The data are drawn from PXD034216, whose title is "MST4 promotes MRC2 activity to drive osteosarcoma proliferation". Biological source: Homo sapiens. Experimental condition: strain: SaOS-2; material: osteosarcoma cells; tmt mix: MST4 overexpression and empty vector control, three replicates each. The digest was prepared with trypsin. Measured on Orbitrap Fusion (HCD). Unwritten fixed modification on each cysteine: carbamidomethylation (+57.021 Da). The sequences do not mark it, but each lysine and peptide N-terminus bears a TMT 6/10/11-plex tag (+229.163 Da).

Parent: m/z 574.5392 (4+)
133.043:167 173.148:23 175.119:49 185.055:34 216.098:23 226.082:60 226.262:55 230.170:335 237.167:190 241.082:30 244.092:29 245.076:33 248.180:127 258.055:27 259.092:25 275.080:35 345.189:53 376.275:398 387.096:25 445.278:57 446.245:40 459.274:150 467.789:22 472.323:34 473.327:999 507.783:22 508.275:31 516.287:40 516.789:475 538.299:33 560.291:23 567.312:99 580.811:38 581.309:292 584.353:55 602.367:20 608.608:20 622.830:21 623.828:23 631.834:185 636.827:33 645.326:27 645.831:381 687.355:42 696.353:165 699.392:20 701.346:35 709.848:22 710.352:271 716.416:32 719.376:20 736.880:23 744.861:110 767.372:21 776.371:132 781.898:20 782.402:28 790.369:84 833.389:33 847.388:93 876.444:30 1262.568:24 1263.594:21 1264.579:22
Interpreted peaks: y1 376.275, y2 473.327, y2 2+ 237.167, y3 602.367, y4 716.416, y5 876.444, b2 446.245, b3 560.291, b4 2+ 459.274, b5 2+ 516.789, b6 2+ 581.309, b7 2+ 645.831, b8 2+ 710.352, b9 2+ 790.369, b10 2+ 847.388, y3-H2O 584.353, y4-NH3 699.392, b5-H2O 2+ 507.783, b5-NH3 2+ 508.275, b7-H2O 2+ 636.827, b8-H2O 2+ 701.346, int(TN) 216.098, int(NE-H2O) 226.082, int(EE-H2O) 241.082, int(NE) 244.092, int(DE) 245.076, int(EE) 259.092, int(CN) 275.080, immonium C(cam) 133.043, tag ion 230.170
Hits:
  DTNKDEEECNEPK: 0.99
PTMs: only the fixed ones | Formula: C86[13C]12H158N21[15N]3O36S | Precursor mass error: -1.2 ppm | Bond coverage: 11 of 12 | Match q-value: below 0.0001 | From protein: E3 ubiquitin-protein ligase HECTD1 (HECTD1, Q9ULT8) | Protein's organism: Homo sapiens | Precursor neutral mass: 2294.128 Da | Order not shown by the fragments: D1-T2